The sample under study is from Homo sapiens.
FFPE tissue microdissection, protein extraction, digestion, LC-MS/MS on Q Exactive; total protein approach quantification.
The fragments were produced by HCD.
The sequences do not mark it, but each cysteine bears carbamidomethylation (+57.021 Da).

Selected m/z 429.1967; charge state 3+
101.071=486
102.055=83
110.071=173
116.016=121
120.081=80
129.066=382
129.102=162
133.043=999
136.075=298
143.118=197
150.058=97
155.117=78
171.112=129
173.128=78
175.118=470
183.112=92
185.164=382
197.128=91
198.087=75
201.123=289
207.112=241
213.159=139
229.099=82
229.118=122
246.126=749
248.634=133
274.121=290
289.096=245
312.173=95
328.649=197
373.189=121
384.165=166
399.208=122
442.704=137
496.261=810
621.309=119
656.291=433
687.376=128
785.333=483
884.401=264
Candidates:
#1 GACLVECPSHR [99%]
Modifications: only the fixed ones
Error: -1.6 ppm
Share of listed intensity explained: 79%
Cleavages seen: 9 of 10
Taxon: Homo sapiens
Neutral mass: 1284.568 Da
Residues the ladder does not order: G1-A2
Ions assigned: imm(C(cam)) = 133.043, y4+ = 496.261, int CL-CO = 246.126, a2+ = 101.071, y6+ = 785.333, y1+ = 175.118, y5+ = 656.291, int LV-CO = 185.164, b2+ = 129.066, int CL = 274.121, int VE-CO = 201.123, y7+ = 884.401, b3+ = 289.096, y5++ = 328.649, imm(H) = 110.071, b4-H2O+ = 384.165, int LV = 213.159, y7++ = 442.704, y4++ = 248.634, y3+ = 399.208, int VE = 229.118, int CLV = 373.189, y2+ = 312.173, imm(E) = 102.055